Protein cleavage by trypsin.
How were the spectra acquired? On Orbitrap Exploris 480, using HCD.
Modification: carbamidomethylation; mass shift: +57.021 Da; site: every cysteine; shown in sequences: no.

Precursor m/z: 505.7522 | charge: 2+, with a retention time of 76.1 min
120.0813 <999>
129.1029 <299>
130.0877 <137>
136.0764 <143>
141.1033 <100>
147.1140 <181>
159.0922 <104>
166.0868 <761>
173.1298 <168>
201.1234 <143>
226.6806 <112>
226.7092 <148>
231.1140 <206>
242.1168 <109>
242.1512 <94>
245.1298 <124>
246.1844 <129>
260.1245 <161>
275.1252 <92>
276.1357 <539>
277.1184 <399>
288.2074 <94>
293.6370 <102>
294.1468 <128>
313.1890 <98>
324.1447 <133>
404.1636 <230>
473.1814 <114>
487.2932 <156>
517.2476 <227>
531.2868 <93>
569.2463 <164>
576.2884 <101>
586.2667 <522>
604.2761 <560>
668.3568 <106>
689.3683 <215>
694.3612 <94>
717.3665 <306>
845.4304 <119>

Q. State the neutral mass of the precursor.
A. That works out to 1009.490 Da: (m/z − 1.00728) × 2.

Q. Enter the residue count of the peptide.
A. Residues: 8.

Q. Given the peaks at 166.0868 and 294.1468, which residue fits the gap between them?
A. Difference 128.0600, in line with glutamine (Q) (residue mass 128.0586).

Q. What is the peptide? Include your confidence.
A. KCDISLQF, probability 0.99

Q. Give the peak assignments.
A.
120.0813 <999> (immonium F)
129.1029 <299> (?)
130.0877 <137> (?)
136.0764 <143> (?)
141.1033 <100> (?)
147.1140 <181> (?)
159.0922 <104> (?)
166.0868 <761> (y1)
173.1298 <168> (int. IS-CO)
201.1234 <143> (int. IS)
226.6806 <112> (?)
226.7092 <148> (?)
231.1140 <206> (?)
242.1168 <109> (?)
242.1512 <94> (int. LQ)
245.1298 <124> (?)
246.1844 <129> (?)
260.1245 <161> (?)
275.1252 <92> (?)
276.1357 <539> (y2-H2O)
277.1184 <399> (y2-NH3)
288.2074 <94> (?)
293.6370 <102> (b5-H2O^2+)
294.1468 <128> (y2)
313.1890 <98> (?)
324.1447 <133> (?)
404.1636 <230> (b3)
473.1814 <114> (?)
487.2932 <156> (?)
517.2476 <227> (b4)
531.2868 <93> (?)
569.2463 <164> (?)
576.2884 <101> (a5)
586.2667 <522> (b5-H2O)
604.2761 <560> (b5)
668.3568 <106> (?)
689.3683 <215> (a6)
694.3612 <94> (?)
717.3665 <306> (b6)
845.4304 <119> (b7)

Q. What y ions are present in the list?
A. y1 and y2.